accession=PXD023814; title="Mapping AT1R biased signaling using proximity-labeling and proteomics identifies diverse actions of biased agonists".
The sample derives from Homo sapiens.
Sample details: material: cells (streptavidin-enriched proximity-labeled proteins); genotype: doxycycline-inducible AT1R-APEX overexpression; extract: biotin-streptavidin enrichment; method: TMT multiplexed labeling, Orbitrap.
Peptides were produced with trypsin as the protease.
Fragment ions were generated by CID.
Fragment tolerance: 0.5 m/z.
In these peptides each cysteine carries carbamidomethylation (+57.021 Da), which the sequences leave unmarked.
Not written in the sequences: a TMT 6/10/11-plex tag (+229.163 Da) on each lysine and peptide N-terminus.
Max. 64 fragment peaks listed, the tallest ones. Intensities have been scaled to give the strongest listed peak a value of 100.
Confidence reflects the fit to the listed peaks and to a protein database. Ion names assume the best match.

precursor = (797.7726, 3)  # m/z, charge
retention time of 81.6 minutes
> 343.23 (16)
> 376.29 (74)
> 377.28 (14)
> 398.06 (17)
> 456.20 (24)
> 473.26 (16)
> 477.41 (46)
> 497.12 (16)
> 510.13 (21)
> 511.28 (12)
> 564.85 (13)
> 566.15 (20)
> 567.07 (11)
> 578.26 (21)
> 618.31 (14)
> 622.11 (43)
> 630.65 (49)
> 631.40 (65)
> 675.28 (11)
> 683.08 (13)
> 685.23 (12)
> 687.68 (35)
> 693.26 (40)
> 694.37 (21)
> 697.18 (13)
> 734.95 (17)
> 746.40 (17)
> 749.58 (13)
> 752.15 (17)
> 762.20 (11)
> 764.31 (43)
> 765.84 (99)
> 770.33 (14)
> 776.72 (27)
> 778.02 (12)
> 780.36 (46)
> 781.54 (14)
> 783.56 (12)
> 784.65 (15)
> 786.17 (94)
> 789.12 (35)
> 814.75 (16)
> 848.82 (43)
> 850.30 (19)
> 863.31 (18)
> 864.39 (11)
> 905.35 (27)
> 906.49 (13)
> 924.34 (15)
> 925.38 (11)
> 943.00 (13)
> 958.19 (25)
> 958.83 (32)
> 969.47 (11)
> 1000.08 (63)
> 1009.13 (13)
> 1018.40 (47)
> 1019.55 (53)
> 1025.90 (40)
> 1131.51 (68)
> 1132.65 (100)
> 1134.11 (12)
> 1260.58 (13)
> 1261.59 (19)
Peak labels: y1 at 376.29 | y2 at 477.41 | y3 at 578.26 | y4 at 693.26 | y5 at 764.31 | y6 at 863.31 | y10 at 1260.58 | y10 2+ at 630.65 | y11 2+ at 687.68 | b6 at 905.35 | b7 at 1018.40 | b8 at 1131.51 | b16 2+ at 958.19 | y4-H2O at 675.28 | y12-H2O 2+ at 734.95 | b2-H2O or y7 2+ at 497.12 | y1 isotope at 377.28 | y4 isotope at 694.37 | y6 isotope at 864.39 | b6 isotope at 906.49
Best candidate: VWFADGILPNGEVADTTK (99%)
Modified residues: only the fixed ones; Elemental formula: C104[13C]8H173N23[15N]2O32; Error: +3.0 ppm; Cleavages seen: 9 of 17; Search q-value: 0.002; Source protein: Zinc finger FYVE domain-containing protein 16 (ZFYVE16, Q7Z3T8); Species: Homo sapiens